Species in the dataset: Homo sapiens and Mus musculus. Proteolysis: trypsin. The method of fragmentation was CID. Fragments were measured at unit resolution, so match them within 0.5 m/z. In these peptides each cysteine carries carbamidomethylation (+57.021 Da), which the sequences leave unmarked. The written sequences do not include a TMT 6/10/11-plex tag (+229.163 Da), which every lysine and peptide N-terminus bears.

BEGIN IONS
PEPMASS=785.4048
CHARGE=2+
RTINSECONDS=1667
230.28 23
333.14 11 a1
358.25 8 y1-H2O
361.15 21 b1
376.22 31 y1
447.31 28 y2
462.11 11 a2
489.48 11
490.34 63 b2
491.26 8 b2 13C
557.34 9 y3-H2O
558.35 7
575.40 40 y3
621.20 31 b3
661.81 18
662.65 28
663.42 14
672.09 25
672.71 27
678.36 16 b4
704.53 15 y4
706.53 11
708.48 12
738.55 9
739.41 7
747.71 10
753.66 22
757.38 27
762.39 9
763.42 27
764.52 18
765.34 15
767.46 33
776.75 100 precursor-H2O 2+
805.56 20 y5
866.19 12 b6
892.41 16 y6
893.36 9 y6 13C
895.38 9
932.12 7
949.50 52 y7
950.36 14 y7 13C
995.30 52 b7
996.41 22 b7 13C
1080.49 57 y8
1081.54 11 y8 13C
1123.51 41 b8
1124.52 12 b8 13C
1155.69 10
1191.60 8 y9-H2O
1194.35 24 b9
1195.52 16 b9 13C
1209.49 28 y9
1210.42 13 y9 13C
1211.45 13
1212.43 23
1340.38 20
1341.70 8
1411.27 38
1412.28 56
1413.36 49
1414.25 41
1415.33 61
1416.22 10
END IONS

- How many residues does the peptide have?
  Number of residues: 10.

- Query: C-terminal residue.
  Residue: lysine (K).

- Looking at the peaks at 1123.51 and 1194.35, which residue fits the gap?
  The gap equals 70.84 and corresponds to alanine (A), which has a residue mass of 71.04.

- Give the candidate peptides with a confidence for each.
  #1 MEMGSTEQAK, secure

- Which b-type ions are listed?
  b1, b2, b3, b4, b6, b7, b8 and b9.

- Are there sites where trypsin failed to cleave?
  Zero missed sites.

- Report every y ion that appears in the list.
  y1, y2, y3, y4, y5, y6, y7, y8 and y9.